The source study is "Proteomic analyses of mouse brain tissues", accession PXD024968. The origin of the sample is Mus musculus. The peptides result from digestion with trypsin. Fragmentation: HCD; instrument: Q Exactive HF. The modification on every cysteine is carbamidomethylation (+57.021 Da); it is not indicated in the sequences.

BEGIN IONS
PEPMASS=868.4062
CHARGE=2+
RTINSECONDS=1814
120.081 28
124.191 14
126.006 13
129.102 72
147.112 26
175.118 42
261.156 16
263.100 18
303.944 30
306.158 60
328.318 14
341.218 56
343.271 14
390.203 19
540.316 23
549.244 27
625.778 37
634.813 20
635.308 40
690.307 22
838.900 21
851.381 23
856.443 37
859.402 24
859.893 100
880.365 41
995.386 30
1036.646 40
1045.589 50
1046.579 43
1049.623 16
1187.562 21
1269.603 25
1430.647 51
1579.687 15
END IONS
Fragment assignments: 175.118 -> y1, 306.158 -> y2, 549.244 -> y4, 880.365 -> y7, 995.386 -> y8, 625.778 -> y10++, 690.307 -> y11++, 856.443 -> b7, 1187.562 -> b10, 1430.647 -> b12, 859.402 -> parent-H2O++, 859.893 -> parent-NH3++
Candidate peptides:
#1 KVEEVRDAMENEMR (almost certain, 99%)
Theoretical neutral mass: 1734.8029 Da | Precursor error: -2.9 ppm | Share of listed intensity explained: 43% | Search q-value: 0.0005 | Protein match: MICOS complex subunit Mic60 (Immt, Q8CAQ8) | Residues: 466-479 | Taxon: Mus musculus